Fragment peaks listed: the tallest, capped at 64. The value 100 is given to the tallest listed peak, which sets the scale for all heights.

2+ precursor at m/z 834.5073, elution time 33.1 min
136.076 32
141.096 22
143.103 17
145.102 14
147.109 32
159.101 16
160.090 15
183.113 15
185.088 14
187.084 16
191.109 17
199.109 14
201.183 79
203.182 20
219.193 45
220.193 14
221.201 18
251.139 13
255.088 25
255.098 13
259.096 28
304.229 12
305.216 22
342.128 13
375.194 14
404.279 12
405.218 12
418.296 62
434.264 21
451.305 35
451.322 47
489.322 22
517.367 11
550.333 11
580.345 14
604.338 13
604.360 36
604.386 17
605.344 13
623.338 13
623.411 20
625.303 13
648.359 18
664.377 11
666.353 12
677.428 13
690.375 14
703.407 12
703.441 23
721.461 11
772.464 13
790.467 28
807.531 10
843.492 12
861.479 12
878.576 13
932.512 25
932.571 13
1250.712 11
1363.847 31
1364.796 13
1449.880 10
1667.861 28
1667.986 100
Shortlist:
1) [iTRAQ8plex]-LADVSAAITAK[iTRAQ8plex], uncertain
2) [iTRAQ8plex]-LADVSAALTAK[iTRAQ8plex], uncertain
Leucine and isoleucine cannot be told apart here.
Neutral mass: 1667.000 Da
Fragment ions, assuming the first:
305.22,tag ion
418.30,b1
451.32,y1
604.36,b3
623.41,y3
703.44,b4
772.46,b5-H2O
790.47,b5
807.53,y5
843.49,b6-H2O
878.58,y6
1250.71,y10

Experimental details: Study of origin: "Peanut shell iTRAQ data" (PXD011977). The sample derives from Arachis hypogaea. Experimental condition: run type: fraction series; material: shell; extract: high-pH reversed-phase peptide fraction; itraq channels: mixed treatment conditions. Protein cleavage by trypsin. Instrument for these spectra: TripleTOF 5600.